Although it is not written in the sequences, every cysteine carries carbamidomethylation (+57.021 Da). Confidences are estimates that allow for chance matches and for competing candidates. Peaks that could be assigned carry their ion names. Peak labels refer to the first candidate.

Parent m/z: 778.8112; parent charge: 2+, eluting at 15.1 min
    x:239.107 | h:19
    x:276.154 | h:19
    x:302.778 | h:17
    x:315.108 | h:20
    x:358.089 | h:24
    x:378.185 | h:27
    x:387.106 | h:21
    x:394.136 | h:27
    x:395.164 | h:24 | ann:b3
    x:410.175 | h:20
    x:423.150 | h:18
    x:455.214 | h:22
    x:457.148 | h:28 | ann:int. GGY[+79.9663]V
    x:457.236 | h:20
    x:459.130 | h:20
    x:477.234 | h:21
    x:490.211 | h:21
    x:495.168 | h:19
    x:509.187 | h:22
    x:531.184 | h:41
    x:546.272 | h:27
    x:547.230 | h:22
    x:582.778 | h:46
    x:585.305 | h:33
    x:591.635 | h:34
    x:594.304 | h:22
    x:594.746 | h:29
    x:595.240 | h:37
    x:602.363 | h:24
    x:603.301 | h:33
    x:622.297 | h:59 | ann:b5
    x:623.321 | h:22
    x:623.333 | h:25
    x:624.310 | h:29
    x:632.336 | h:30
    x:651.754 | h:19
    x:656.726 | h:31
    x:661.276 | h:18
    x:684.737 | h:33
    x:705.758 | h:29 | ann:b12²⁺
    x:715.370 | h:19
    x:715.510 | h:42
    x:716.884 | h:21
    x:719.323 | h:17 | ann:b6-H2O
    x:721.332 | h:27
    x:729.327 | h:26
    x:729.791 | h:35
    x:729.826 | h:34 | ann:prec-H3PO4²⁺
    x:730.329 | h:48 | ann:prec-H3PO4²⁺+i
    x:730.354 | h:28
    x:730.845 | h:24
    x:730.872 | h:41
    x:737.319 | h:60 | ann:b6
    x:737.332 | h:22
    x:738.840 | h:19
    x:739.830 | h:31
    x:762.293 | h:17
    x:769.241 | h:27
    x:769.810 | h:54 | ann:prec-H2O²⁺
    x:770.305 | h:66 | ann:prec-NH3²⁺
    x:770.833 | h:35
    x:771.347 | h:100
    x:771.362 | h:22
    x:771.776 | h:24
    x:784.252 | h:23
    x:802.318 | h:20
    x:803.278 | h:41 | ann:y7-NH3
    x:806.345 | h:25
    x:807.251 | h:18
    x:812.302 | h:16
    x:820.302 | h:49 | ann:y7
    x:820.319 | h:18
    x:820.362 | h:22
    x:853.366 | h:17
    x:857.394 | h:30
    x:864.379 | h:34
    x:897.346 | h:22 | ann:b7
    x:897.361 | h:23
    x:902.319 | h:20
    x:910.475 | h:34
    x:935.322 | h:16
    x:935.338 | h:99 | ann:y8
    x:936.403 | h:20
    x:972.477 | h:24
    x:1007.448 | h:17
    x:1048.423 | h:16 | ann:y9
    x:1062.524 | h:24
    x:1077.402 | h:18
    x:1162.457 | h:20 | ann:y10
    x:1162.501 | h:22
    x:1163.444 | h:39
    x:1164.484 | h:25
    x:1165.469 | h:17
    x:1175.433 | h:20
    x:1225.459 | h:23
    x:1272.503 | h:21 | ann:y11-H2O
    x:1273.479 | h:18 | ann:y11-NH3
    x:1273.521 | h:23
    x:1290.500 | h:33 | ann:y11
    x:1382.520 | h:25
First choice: HEQNIDCGGGY[+79.9663]VK, almost certain, 99%
Formula: C61H94N19O25PS
Error: -3.1 ppm
Explained intensity: 26%
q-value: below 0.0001
From protein: Calreticulin (CALR, P27797)
Position in protein: 99-111
Protein's organism: Homo sapiens
Measured neutral mass: 1555.608 Da

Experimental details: Sampled organism(s): Homo sapiens. The sample: strain: HEK293T; material: cell lysate; extract: TiO2 phosphopeptide enrichment. The peptides result from digestion with trypsin.